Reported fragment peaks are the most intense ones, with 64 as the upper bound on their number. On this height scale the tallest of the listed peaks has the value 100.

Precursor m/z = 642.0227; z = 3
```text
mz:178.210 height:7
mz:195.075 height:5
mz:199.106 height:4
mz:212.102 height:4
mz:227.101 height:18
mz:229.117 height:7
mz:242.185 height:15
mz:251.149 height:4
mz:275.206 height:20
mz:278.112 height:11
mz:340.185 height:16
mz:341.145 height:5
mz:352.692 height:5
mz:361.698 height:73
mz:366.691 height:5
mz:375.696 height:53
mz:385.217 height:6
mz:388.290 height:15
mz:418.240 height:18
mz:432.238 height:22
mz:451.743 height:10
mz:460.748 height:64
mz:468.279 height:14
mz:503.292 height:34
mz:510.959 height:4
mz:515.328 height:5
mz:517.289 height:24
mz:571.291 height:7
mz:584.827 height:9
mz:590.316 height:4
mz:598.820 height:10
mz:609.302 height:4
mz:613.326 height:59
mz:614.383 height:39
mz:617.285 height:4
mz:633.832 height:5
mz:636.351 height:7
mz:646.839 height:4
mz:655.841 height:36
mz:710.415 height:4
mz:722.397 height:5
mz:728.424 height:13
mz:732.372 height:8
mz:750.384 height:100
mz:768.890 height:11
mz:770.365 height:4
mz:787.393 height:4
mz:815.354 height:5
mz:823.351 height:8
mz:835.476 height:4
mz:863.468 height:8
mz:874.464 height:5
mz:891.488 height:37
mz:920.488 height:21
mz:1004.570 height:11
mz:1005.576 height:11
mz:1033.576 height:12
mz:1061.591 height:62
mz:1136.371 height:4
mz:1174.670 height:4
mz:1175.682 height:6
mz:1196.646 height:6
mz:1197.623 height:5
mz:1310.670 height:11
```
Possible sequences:
- IDRLDHLGIYNPELKK - 0.99
Error: -6.0 ppm
Species: Flavobacterium johnsoniae
Measured neutral mass: 1923.046 Da
Order not shown by the fragments: I1-D2, L4-D5, P12-E13
Fragment ions:
750.38 → b6
460.75 → b8++
1061.59 → y9
613.33 → b5
375.70 → b6++
614.38 → y5
891.49 → y7
655.84 → b11++
517.29 → b9++
432.24 → b7++
920.49 → b8
275.21 → y2
227.10 → int(PE)
340.19 → int(PEL)
388.29 → y3
242.19 → int(LK)
468.28 → int(PELK)
728.42 → y6
1033.58 → b9
768.89 → b13++
1310.67 → b11
1005.58 → a9
278.11 → int(YN)
1004.57 → y8
598.82 → b10++
451.74 → b8-H2O++
863.47 → b7
732.37 → b6-H2O
229.12 → b2
636.35 → precursor-NH3+++
1175.68 → y10 M+1
385.22 → b3
341.15 → int(NPE)
874.46 → y7-NH3
366.69 → b6-H2O++
835.48 → a7
1174.67 → y10
251.15 → int(HL)
212.10 → int(NP)
199.11 → int(PE-CO)
710.42 → y6-H2O
646.84 → b11-H2O++

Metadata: Derived from Flavobacterium johnsoniae UW101. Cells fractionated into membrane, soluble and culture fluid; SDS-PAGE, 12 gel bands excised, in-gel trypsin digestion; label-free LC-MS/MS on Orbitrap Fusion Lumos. Experimental condition: strain: UW101; material: soluble fraction; extract: SDS-PAGE gel bands, trypsin digest. Protease for the digest: trypsin. Mass spectrometer: Orbitrap Fusion Lumos.